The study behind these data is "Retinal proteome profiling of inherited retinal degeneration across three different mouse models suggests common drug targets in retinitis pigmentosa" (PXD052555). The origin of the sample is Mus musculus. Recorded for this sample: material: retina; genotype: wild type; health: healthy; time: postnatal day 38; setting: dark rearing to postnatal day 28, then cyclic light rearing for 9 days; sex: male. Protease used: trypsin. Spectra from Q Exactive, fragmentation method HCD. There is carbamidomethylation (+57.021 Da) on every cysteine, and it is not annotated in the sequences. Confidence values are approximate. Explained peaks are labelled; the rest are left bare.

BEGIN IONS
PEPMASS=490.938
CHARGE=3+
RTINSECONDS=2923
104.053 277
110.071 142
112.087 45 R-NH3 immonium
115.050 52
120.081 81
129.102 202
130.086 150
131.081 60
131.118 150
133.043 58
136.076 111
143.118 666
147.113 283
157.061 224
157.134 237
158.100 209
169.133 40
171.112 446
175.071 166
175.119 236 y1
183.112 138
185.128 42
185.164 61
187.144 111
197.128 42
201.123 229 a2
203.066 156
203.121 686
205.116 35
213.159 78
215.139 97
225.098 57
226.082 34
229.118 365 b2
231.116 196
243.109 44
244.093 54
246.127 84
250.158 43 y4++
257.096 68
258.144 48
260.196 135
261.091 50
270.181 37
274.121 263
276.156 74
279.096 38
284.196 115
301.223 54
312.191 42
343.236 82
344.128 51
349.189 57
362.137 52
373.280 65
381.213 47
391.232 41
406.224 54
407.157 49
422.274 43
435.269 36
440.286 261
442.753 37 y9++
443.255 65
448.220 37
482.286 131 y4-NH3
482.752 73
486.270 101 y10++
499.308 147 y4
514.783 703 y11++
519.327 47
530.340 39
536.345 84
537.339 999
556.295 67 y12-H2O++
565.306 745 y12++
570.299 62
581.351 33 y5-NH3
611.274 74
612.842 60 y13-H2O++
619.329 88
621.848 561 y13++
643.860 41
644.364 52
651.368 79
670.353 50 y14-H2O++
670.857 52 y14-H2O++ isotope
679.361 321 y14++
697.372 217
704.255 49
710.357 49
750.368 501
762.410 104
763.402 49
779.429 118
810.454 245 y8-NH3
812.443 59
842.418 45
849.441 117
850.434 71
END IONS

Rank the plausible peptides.
#1 LDLTGSGGTAVPARR: 99%
Looks chimeric with: AVLCPPPVK [z=2] - y1 147.113, b2 171.112, b3 284.196, y3 343.236, y4 440.286, y5 537.339, y6 697.372